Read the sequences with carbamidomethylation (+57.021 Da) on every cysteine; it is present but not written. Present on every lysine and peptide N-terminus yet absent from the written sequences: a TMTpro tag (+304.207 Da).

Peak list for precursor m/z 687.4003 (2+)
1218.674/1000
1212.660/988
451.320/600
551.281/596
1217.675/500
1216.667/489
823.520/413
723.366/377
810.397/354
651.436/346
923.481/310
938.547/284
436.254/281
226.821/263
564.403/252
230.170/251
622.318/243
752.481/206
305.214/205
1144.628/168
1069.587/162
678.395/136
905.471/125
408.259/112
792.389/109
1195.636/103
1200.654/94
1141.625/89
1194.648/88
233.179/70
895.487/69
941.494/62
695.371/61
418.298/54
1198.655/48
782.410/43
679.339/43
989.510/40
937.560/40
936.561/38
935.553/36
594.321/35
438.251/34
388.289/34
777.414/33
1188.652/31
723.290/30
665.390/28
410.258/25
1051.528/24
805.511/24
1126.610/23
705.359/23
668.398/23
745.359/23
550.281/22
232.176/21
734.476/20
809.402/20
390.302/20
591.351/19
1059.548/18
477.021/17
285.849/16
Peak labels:
451.320: y1
564.403: y2
651.436: y3
752.481: y4
823.520: y5
938.547: y6
436.254: b1
551.281: b2
622.318: b3
723.366: b4
810.397: b5
923.481: b6
734.476: y4-H2O
805.511: y5-H2O
705.359: b4-H2O
792.389: b5-H2O
905.471: b6-H2O
408.259: a1
594.321: a3
695.371: a4
895.487: a6
678.395: parent-H2O^2
305.214: whole tag
Suggested sequence: MDATSLK
Confidence in the match: 99%
Close rivals: none close
Modifications: only the fixed ones
Monoisotopic mass: 1372.7881 Da
Mass error: -1.5 ppm
Bond coverage: 6 of 6
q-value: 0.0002

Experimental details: The enzyme used for digestion was trypsin. The mass spectrometer used for acquisition was Orbitrap Fusion Lumos.